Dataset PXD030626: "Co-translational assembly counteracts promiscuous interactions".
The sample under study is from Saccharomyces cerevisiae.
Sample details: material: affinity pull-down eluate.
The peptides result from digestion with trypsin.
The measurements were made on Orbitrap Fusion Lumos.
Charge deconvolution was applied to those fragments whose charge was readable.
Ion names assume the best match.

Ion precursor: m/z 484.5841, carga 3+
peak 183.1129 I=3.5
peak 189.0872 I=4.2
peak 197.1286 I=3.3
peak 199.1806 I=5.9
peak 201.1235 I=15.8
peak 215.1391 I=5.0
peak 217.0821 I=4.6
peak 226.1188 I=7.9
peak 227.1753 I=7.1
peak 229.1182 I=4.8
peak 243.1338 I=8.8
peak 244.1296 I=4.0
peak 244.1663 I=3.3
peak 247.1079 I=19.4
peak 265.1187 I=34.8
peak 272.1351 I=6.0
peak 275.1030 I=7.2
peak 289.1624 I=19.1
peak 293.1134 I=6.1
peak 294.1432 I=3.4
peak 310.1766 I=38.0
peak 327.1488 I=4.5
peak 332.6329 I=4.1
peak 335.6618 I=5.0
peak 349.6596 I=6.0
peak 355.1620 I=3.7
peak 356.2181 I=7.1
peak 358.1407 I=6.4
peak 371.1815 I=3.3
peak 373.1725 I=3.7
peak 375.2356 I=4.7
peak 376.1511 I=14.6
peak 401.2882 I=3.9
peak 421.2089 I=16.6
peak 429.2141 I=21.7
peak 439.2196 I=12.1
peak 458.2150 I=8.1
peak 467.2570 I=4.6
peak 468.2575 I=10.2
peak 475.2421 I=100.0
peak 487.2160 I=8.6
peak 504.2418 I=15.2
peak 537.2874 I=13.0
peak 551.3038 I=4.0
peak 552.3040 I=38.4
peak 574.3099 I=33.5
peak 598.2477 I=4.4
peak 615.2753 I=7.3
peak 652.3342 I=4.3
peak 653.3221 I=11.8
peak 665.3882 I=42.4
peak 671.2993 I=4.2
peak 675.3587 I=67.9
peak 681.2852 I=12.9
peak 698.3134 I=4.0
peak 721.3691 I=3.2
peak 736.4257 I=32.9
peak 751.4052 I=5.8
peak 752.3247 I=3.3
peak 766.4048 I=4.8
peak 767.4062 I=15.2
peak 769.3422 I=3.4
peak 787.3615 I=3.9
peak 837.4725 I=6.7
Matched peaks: y2+ (310.1766), y3+ (439.2196), y4+ (552.3040), y5+ (665.3882), y6+ (736.4257), y7+ (837.4725), b2+ (244.1296), b3+ (373.1725), b4+ (487.2160), b5+ (615.2753), b7+ (787.3615), b11++ (653.3221), y3-H2O+ (421.2089), b2-H2O+ (226.1188), b3-H2O+ (355.1620), b5-NH3+ (598.2477), b6-H2O+ (698.3134), b6-H2O++ (349.6596), b7-H2O+ (769.3422), int(LLE) (356.2181)
Peptide candidates: {"DKENQTALLEYK": "99%"}
Modifications: none | Intensity explained: 33% | Bonds covered: 10 of 11 | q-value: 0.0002 | Source protein: Intracellular protein transport protein USO1 (USO1, P25386) | Organism: Saccharomyces cerevisiae | Residues the ladder does not order: D1-K2